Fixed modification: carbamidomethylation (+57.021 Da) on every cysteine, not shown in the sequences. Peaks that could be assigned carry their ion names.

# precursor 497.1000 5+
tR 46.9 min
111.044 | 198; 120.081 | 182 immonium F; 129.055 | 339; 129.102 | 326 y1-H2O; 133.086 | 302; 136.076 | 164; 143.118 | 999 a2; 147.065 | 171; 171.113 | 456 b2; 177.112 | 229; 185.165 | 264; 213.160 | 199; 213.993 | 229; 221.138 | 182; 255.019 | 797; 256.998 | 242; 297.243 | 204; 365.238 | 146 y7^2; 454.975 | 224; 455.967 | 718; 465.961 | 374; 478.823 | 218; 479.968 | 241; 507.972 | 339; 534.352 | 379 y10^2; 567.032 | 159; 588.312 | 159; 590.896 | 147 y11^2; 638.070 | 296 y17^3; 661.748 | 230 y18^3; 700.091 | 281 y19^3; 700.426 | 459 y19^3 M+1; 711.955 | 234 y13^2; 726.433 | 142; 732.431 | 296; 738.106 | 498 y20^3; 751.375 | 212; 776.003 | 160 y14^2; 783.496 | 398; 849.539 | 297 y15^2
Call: AVVNDATIFKLELPLKQKGVGLK
Chance of being right: 99%
Molecular formula: C115H197N29O31; Calculated monoisotopic mass: 2480.4730 Da; Source protein: Cullin-5 (CUL5, Q93034); Position in protein: 375-397

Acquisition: The material is from Homo sapiens. Digest: trypsin. The peptide ions were fragmented by HCD.